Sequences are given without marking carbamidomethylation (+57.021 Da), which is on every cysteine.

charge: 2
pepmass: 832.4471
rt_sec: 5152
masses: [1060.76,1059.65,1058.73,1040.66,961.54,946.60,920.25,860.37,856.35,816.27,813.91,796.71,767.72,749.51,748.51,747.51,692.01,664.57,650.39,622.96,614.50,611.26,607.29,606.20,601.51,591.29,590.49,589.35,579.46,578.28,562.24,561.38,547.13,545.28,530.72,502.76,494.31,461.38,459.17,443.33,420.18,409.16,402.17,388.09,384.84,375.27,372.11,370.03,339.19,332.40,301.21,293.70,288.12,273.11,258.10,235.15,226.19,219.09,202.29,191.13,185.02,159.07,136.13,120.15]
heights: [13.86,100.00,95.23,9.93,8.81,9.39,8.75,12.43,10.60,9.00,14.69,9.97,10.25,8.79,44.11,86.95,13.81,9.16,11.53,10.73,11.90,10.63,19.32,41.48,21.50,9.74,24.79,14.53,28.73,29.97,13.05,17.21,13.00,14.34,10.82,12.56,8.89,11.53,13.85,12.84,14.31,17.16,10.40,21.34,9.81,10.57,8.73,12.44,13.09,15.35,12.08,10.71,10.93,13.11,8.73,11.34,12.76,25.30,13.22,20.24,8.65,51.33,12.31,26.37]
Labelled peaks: 409.16 y3, 650.39 y5, 747.51 y6, 860.37 y7, 961.54 y8, 1058.73 y9, 622.96 y10^2, 219.09 b2, 420.18 b4, 606.20 b5, 288.12 b3-18, 402.17 b4-18, 589.35 b5-17, 191.13 a2, 578.28 a5, 120.15 imm(F), 136.13 imm(Y), 159.07 imm(W), 607.29 b5 13C, 748.51 y6 13C
Likeliest peptide: AFSNWPTIPQIYVK
Posterior probability: 99%
Formula: C81H118N18O20; Error: +1.6 ppm; Intensity explained: 47%; Observed mass: 1662.880 Da

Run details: Sample origin: Methylorubrum extorquens PA1. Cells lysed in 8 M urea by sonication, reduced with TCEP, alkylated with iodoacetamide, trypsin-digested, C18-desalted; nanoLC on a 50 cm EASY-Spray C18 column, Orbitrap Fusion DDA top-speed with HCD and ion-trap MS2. Experimental condition: strain: PA1; material: bacterial cells. The protease used was trypsin. Spectra from Orbitrap Fusion, fragmentation method HCD. Fragment tolerance: 0.5 m/z.